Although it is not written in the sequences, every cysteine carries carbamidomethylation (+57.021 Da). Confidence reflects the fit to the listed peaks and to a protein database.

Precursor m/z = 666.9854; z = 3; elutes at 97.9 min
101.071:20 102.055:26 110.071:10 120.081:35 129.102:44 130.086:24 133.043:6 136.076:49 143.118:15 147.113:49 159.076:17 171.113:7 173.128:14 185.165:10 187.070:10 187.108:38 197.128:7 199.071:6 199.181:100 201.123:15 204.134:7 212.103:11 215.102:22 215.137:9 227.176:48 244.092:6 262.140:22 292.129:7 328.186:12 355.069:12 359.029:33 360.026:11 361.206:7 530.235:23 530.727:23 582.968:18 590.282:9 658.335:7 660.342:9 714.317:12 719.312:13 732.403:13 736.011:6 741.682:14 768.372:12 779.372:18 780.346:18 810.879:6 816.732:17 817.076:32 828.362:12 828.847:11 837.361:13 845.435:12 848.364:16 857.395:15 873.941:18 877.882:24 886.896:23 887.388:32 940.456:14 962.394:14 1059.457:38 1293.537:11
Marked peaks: 102.055 -> imm E, 110.071 -> imm H, 120.081 -> imm F, 129.102 -> y1-H2O, 130.086 -> y1-NH3, 147.113 -> y1, 187.108 -> DV-CO internal, 199.181 -> a2, 212.103 -> PN internal, 215.102 -> DV internal, 227.176 -> b2, 244.092 -> NE internal, 262.140 -> y2, 361.206 -> y3, 530.235 -> y9 2+, 590.282 -> y5, 719.312 -> y6, 780.346 -> y13 2+, 810.879 -> b14-H2O 2+, 828.362 -> y14-H2O 2+, 828.847 -> y14-NH3 2+, 837.361 -> y14 2+, 848.364 -> y7, 877.882 -> y15-H2O 2+, 886.896 -> y15 2+, 962.394 -> y8, 1059.457 -> y9, 1293.537 -> y11
Putative peptide: ILVNHQ[+0.9840]SFPNEENDVDK
Conf.: 65%
Competing matches: ILVN[+0.9840]HQSFPNEENDVDK (30%)
Too few site-determining ions to place the modification firmly.
Protein match: Ras-related protein Rab-32 (RAB32, Q13637) | Protein positions: 192-208

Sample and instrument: Sample source (organism): Homo sapiens. The protease here was trypsin. For these spectra the fragmentation method was HCD.